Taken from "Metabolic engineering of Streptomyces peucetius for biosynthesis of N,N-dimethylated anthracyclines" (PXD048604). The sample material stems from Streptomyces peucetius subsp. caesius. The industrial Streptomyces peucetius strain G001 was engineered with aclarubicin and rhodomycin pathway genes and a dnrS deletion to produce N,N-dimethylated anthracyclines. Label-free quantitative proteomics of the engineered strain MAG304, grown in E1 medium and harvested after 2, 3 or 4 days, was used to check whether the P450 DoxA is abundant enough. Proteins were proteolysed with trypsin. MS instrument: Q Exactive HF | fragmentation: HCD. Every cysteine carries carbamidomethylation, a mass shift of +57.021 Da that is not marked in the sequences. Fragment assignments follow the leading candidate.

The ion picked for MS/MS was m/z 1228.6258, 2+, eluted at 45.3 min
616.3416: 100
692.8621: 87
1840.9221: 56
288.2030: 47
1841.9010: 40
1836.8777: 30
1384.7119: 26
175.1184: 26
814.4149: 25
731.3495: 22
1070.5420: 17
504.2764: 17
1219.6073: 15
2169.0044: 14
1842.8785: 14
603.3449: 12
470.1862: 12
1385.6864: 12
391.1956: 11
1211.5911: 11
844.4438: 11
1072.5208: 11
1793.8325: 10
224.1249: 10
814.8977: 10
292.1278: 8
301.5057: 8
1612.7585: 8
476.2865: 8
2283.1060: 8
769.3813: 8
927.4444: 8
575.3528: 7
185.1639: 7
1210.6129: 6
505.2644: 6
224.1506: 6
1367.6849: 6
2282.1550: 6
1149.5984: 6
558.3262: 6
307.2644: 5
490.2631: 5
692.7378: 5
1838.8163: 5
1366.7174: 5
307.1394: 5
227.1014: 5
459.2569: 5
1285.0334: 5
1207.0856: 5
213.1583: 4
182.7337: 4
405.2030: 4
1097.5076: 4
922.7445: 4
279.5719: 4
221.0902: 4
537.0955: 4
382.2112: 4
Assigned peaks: y1 175.1184 | a2 185.1639 | b2 213.1583 | int GY 221.0902 | int PE 227.1014 | y2 288.2030 | int GYA 292.1278 | int VGYA 391.1956 | int PEAGD 470.1862 | a5 476.2865 | b5 504.2764 | a6 575.3528 | b6 603.3449 | y5 616.3416 | y12^2 692.8621 | y15^2 814.4149 | y7 844.4438 | y17^2 927.4444 | y9 1070.5420 | b11 1072.5208 | p-H2O^2 1219.6073 | y12-H2O 1366.7174 | y12-NH3 1367.6849 | y12 1384.7119 | y17-NH3 1836.8777 | b18 1840.9221 | b21 2169.0044 | b22 2282.1550
Shortlist:
1. LVGYAVPEAGDGTRPELDAQELR, 0.90
Elemental formula: C106H170N30O37 | Mass error: +1.1 ppm | Share of listed intensity explained: 69% | Bonds covered: 10 of 22 | Residues the ladder does not order: L1-V2, G3-A5, P7-E8, A9-D11, G12-R14, P15-E16, L17-D18, A19-E21